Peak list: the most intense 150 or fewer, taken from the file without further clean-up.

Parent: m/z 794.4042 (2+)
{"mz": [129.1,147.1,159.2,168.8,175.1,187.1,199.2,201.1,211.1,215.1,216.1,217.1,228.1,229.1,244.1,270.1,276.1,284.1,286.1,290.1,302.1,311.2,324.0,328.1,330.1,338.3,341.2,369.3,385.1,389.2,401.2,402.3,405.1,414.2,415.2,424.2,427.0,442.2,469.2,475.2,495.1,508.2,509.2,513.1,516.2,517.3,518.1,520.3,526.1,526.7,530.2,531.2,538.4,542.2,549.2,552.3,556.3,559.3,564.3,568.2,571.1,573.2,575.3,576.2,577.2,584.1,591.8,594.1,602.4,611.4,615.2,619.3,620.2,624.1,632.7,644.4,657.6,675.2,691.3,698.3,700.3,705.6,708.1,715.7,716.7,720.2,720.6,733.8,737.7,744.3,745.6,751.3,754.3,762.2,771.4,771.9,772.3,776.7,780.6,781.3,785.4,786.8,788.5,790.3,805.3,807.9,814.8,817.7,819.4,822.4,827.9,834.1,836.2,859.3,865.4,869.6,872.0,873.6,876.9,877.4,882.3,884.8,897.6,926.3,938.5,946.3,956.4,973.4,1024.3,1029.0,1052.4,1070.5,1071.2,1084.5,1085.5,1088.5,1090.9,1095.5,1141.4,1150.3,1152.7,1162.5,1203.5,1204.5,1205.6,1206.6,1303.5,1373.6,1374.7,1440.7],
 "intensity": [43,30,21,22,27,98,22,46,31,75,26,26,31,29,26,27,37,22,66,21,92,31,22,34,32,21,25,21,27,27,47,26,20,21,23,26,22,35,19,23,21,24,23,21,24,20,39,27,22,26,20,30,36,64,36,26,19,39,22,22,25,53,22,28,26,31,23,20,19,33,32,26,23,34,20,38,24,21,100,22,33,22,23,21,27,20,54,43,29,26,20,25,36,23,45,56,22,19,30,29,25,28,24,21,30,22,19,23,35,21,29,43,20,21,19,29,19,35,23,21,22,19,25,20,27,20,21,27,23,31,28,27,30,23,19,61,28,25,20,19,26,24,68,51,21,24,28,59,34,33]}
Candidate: TLAVDDQEWELLR
Posterior probability: 99%
Alternatives: -
PTMs: none
Molecular formula: C70H110N18O24
Theoretical neutral mass: 1586.7940 Da
Precursor mass error: -0.1 ppm
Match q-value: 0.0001
Taxon: Trichodesmium erythraeum
Neutral mass: 1586.794 Da
Stretches of unproven order: T1-L2, Q7-W9
Ion assignments:
| m/z | ion |
|---|---|
| 175.1 | y1 |
| 401.2 | y3 |
| 530.2 | y4 |
| 973.4 | y7 |
| 1088.5 | y8 |
| 1203.5 | y9 |
| 602.4 | y9(2+) |
| 1373.6 | y11 |
| 215.1 | b2 |
| 286.1 | b3 |
| 385.1 | b4 |
| 615.2 | b6 |
| 270.1 | y2-H2O |
| 1070.5 | y8-H2O |
| 187.1 | a2 |
| 785.4 | p-H2O(2+) |
| 159.2 | immonium W |
| 1204.5 | y9+i |
| 1374.7 | y11+i |

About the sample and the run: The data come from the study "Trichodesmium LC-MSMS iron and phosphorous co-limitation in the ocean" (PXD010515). Species sampled: Trichodesmium erythraeum IMS101. Recorded for this sample: strain: IMS101. Peptides were produced with trypsin as the protease. Recorded on Orbitrap Fusion. Fragments were measured at unit resolution, so match them within 0.5 m/z.